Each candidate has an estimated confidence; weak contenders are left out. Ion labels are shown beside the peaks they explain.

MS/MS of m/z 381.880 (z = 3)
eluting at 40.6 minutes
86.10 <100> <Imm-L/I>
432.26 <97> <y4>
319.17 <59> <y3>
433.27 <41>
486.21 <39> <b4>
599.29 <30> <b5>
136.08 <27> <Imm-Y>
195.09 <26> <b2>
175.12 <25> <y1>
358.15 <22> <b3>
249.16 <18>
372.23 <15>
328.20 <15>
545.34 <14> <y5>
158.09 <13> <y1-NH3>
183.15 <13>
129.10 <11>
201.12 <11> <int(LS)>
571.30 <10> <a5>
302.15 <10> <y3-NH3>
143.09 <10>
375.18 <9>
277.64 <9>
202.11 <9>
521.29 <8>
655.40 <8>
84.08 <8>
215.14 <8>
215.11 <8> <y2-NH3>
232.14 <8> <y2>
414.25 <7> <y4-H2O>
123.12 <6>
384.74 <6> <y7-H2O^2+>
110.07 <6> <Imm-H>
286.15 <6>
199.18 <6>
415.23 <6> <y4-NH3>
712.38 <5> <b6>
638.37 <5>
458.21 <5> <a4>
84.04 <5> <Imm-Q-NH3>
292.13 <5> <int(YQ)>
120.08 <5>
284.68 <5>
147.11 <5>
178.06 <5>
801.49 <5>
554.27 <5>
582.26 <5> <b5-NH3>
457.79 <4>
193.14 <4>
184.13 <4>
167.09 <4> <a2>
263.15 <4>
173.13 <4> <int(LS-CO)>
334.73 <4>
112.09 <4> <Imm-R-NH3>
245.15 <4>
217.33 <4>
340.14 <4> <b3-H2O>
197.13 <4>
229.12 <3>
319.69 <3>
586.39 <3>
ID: GHYQLLLSGR
Posterior probability: 99%
Close rivals: none
Intensity explained: 67%
Cleavages seen: 8 of 9
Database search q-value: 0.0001
Measured neutral mass: 1142.618 Da

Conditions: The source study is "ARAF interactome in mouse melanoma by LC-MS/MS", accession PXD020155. organism=Mus musculus. Sample details: strain: NRAS-mutated mouse melanoma cells; material: cultured melanoma cells; medium: HAM F-12 with 10% fetal bovine serum; extract: anti-ARAF immunoprecipitation, on-bead tryptic digest. Cleavage enzyme: trypsin. Peptides were fragmented with HCD and the spectra were recorded on Q Exactive HF-X.